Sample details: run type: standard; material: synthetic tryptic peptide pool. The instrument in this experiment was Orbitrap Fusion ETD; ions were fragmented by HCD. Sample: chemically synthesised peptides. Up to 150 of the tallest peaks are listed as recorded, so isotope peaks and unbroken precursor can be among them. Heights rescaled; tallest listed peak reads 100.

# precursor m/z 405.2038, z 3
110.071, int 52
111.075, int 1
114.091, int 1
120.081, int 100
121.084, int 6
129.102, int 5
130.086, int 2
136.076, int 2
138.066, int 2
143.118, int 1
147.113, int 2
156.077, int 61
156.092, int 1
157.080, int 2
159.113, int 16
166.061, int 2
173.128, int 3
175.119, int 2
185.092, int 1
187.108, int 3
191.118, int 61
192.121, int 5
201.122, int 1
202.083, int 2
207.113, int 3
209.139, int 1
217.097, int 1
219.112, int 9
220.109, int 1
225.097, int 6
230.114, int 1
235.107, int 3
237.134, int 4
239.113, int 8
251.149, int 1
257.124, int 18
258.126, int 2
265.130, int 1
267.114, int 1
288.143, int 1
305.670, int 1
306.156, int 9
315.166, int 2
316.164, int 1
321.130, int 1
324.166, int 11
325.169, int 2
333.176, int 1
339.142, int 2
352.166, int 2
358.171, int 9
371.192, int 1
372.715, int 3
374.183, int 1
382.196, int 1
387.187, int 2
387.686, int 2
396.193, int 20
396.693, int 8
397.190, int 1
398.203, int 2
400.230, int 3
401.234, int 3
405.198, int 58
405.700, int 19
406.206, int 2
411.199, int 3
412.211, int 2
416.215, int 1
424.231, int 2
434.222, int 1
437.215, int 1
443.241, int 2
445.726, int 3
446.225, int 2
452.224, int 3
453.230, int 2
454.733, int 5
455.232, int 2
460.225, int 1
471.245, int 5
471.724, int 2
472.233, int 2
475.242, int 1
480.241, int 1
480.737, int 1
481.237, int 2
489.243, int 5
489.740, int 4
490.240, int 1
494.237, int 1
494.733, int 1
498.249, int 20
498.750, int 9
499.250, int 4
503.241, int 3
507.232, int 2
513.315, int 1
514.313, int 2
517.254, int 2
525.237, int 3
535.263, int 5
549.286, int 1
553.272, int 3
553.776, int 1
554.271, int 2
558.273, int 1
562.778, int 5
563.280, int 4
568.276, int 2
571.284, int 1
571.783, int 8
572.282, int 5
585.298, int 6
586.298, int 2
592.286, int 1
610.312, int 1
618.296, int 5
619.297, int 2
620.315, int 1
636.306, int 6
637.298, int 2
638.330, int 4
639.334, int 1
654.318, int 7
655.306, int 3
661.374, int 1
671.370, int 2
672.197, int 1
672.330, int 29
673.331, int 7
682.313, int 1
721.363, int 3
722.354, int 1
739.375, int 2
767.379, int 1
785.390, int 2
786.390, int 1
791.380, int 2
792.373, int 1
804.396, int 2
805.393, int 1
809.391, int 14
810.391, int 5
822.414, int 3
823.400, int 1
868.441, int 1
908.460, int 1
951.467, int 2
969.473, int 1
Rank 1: AFSVHSNLTTH
Est. probability: 99%
Runners-up: -
Mods: none | Molecular formula: C53H80N16O17 | Calculated mass: 1212.5887 Da | Precursor error: +0.7 ppm | Cleavages seen: 9 of 10 | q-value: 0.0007 | Observed mass: 1212.590 Da | Specificity: one end was not made by the enzyme
Explained peaks: 120.081: immonium F | 156.077: y1 | 191.118: a2 | 405.198: prec 3+ | 110.071: immonium H | 672.330: y6 | 396.193: y7-H2O 2+ | 498.249: y9 2+ | 257.124: y2 | 159.113: internal SV-CO | 809.391: y7 | 324.166: internal SVH | 306.156: internal SVH-H2O | 219.112: b2 | 498.750: y9 2+ M+1 | 358.171: y3 | 396.693: y7-H2O 2+ M+1 | 571.783: y10 2+ | 239.113: y2-H2O | 673.331: y6 M+1 | 654.318: y6-H2O | 585.298: y5 | 121.084: immonium F M+1 | 225.097: internal HS | 489.243: y9-H2O 2+ | 454.733: y8 2+ | 192.121: a2 M+1 | 810.391: y7 M+1 | 572.282: y10 2+ M+1 | 562.778: y10-H2O 2+ | 489.740: y9-H2O 2+ M+1 | 499.250: y9 2+ M+2 | 237.134: internal VH | 563.280: y10-H2O 2+ M+1 | 452.224: internal HSNL | 235.107: internal FS | 207.113: internal FS-CO | 411.199: internal SVHS | 445.726: y8-H2O 2+ | 655.306: y6-NH3 | 187.108: internal SV | 455.232: y8 2+ M+1 | 791.380: y7-H2O | 157.080: y1 M+1 | 339.142: internal HSN | 202.083: internal SN | 315.166: internal SNL | 325.169: internal SVH M+1 | 446.225: y8-H2O 2+ M+1 | 258.126: y2 M+1 | 586.298: y5 M+1 | 138.066: y1-H2O | 568.276: y5-NH3 | 111.075: immonium H M+1 | 316.164: internal SNL M+1 | 416.215: internal SNLT | 490.240: y9-H2O 2+ M+2 | 217.097: internal FS-H2O | 397.190: y7-H2O 2+ M+2 | 908.460: y8 | 209.139: internal VH-CO | 321.130: internal HSN-H2O | 792.373: y7-H2O M+1